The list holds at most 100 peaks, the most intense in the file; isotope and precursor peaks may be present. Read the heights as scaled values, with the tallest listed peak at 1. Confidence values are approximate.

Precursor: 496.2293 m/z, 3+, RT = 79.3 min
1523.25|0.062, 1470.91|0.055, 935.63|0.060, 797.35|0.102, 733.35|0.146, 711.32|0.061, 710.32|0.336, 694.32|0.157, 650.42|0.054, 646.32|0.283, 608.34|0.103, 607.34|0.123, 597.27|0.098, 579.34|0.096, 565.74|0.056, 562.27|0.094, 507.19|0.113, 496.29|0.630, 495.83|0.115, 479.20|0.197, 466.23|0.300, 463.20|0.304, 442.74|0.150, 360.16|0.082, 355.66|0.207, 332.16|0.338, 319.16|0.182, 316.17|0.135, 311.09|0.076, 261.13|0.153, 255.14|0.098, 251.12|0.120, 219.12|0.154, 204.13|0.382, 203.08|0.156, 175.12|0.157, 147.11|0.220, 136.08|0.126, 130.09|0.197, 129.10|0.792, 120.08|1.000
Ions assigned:
147.11: y(1)
204.13: y(2)
319.16: y(3)
466.23: y(4)
710.32: y(6)
355.66: y(6)(2+)
797.35: y(7)
203.08: b(2)
316.17: b(3)
463.20: b(4)
562.27: b(5)
129.10: y(1)-H2O
130.09: y(1)-NH3
646.32: y(6)-CH4SO
733.35: y(7)-CH4SO
261.13: internal-IM(ox)
332.16: internal-AIM(ox)
479.20: internal-SPM(ox)F
507.19: internal-PM(ox)FD
120.08: imm. F
711.32: y(6) iso1
Candidate: MAIM(ox)VQSPM(ox)FDGK
Match confidence: 0.95
Close rivals: nothing close
PTMs: oxidation on M4 and oxidation on M9
Precursor mass error: -0.4 ppm
Matched intensity: 69%
Bonds covered: 10 of 12
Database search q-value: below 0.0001
Organism: Homo sapiens
Residues whose order the peaks leave open: M1-A2, P8-M9

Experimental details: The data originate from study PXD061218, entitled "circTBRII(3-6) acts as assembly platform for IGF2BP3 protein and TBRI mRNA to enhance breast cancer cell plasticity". Species sampled: Homo sapiens. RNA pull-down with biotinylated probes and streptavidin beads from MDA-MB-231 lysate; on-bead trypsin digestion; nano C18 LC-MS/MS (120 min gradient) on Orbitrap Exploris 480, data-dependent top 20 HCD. Sample conditions: strain: MDA-MB-231; material: cell lysate; extract: RNA pull-down with biotinylated antisense probe, on-bead tryptic digest. The proteins underwent trypsin digestion. Instrument: Orbitrap Exploris 480 (fragmentation by HCD).